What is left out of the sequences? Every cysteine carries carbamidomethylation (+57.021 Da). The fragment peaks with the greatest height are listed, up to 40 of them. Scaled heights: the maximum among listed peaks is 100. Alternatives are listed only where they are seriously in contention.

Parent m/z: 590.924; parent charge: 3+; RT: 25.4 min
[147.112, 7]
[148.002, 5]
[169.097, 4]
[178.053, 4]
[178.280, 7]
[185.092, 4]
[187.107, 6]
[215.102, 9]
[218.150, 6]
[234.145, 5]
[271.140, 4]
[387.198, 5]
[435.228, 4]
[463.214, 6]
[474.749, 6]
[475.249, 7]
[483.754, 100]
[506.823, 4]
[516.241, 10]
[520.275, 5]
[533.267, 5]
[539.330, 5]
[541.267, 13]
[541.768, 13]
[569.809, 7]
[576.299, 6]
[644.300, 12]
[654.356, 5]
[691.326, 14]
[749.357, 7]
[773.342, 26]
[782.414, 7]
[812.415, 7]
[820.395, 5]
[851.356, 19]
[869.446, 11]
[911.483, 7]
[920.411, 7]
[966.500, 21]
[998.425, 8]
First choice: RTEEQEFCDLNDSK
Posterior probability: 0.99
Lower-ranked matches: none
Elemental formula: C71H111N21O30S | Explained intensity: 30% | Bonds covered: 10 of 13 | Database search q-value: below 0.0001 | Measured neutral mass: 1769.750 Da | Stretches of unproven order: R1-E3, N11-D12
Peak labels:
[147.112, 7] y1
[148.002, 5] ?
[169.097, 4] ?
[178.053, 4] ?
[178.280, 7] ?
[185.092, 4] ?
[187.107, 6] ?
[215.102, 9] ?
[218.150, 6] ?
[234.145, 5] y2
[271.140, 4] ?
[387.198, 5] b3
[435.228, 4] ?
[463.214, 6] y4
[474.749, 6] ?
[475.249, 7] ?
[483.754, 100] ?
[506.823, 4] ?
[516.241, 10] b4
[520.275, 5] ?
[533.267, 5] ?
[539.330, 5] ?
[541.267, 13] ?
[541.768, 13] ?
[569.809, 7] ?
[576.299, 6] y5
[644.300, 12] b5
[654.356, 5] ?
[691.326, 14] y6
[749.357, 7] ?
[773.342, 26] b6
[782.414, 7] ?
[812.415, 7] ?
[820.395, 5] ?
[851.356, 19] y7
[869.446, 11] ?
[911.483, 7] ?
[920.411, 7] b7
[966.500, 21] ?
[998.425, 8] y8

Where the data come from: The study covers Homo sapiens and Mus musculus. Sample conditions: genotype: JMJD5 catalytically dead mutant. The sample was digested using trypsin. For these measurements the instrument was Orbitrap Fusion Lumos and fragmentation was done by HCD.